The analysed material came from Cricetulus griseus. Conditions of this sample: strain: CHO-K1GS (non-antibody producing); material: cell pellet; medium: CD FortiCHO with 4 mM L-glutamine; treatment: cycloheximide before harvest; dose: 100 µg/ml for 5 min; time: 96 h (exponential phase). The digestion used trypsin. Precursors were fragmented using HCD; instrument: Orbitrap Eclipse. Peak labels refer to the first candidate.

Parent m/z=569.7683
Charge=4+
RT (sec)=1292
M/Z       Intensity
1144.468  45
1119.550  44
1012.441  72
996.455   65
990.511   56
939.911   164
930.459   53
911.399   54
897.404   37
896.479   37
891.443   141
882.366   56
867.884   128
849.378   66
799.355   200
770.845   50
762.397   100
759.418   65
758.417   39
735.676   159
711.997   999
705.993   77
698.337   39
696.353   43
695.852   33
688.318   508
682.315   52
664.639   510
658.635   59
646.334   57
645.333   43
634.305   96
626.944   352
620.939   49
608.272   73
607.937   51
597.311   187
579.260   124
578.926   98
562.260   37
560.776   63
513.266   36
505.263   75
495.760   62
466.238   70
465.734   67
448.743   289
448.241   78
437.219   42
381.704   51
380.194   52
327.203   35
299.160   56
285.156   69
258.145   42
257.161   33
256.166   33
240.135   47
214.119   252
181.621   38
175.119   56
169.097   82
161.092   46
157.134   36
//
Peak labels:
- y4, 505.26
- y5, 634.31
- y6, 762.40
- y6^2+, 381.70
- y7, 891.44
- y8, 990.51
- y8^2+, 495.76
- y9, 1119.55
- y13^2+, 770.85
- y14^2+, 799.36
- y15^2+, 867.88
- y15^3+, 578.93
- y16^2+, 911.40
- y16^3+, 607.94
- y17^2+, 939.91
- y17^3+, 626.94
- y18^2+, 996.46
- y18^3+, 664.64
- y19^3+, 688.32
- y20^3+, 712.00
- y21^3+, 735.68
- b3, 214.12
- b4, 285.16
- b13^2+, 579.26
- y2-H2O, 258.15
- y7-H2O^2+, 437.22
- a4, 257.16
- int. AAL, 256.17
- int. AAAL, 327.20
- y16^3+ M+1, 608.27
Best match: AAAALGSHGSC(cam)SSEVEKETQEK - 0.99
Chemical formula: C91H150N28O38S
Calculated monoisotopic mass: 2275.0387 Da
Mass error: +2.4 ppm
Intensity explained: 68%
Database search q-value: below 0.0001
Protein's organism: Cricetulus griseus